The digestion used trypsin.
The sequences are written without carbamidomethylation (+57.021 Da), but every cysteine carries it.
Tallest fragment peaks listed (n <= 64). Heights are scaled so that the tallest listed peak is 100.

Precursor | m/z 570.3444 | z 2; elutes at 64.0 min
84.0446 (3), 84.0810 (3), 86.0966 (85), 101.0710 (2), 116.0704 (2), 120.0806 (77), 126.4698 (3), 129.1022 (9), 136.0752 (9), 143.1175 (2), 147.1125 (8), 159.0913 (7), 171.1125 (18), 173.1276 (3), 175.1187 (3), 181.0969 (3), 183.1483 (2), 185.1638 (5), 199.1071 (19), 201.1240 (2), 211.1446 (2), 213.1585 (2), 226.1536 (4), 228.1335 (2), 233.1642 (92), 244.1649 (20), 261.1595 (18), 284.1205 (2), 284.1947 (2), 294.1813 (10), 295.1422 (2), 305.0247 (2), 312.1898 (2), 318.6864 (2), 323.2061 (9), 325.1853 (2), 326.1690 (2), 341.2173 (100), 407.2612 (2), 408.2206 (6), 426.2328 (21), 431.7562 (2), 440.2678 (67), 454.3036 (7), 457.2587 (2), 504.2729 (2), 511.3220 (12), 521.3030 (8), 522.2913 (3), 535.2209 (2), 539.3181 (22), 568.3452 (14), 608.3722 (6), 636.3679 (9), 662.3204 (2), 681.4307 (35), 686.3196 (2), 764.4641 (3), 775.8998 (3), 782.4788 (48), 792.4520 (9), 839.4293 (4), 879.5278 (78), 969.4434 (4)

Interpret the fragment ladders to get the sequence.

At charge 2+, a precursor m/z of 570.3444 gives a neutral mass of 1138.674 Da.

y series, read from the C-terminus, starting from water plus a proton (19.018):
y1 147.1125: +128.0947 = K
y2 244.1649: +97.0524 = P
y3 341.2173: +97.0524 = P
y4 454.3036: +113.0863 = L/I
y5 568.3452: +114.0416 = N
y6 681.4307: +113.0855 = L/I
y7 782.4788: +101.0481 = T
y8 879.5278: +97.0490 = P
From the last y ion to the whole peptide (MH+): 260.15 = a gap that could be F + L/I

That gives [260.15]PTLNLPPK; these steps do not settle the rest. I and L are not distinguished.

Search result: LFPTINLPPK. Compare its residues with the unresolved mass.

LF accounts for the 260.15 gap (calc. 260.152).
Total: 1138.675 Da calculated, 1138.674 Da from the precursor.

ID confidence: 99%
Fragment assignments:
* 341.2173 = y3+
* 233.1642 = a2+
* 86.0966 = immonium L/I
* 879.5278 = y8+
* 120.0806 = immonium F
* 440.2678 = y8++
* 782.4788 = y7+
* 681.4307 = y6+
* 539.3181 = int PTINL
* 426.2328 = int PTIN
* 244.1649 = y2+
* 199.1071 = int PT
* 171.1125 = int PT-CO
* 261.1595 = b2+
* 568.3452 = y5+
* 294.1813 = int PTI-H2O
* 129.1022 = y1-H2O+
* 636.3679 = int PTINLP
* 323.2061 = y3-H2O+
* 147.1125 = y1+
* 454.3036 = y4+
* 226.1536 = y2-H2O+
* 181.0969 = int PT-H2O
* 764.4641 = y7-H2O+
* 84.0810 = immonium K-NH3
* 228.1335 = int IN
* 183.1483 = int LP-CO
* 431.7562 = y8-NH3++
* 211.1446 = int LP
* 325.1853 = int NLP
* 312.1898 = int PTI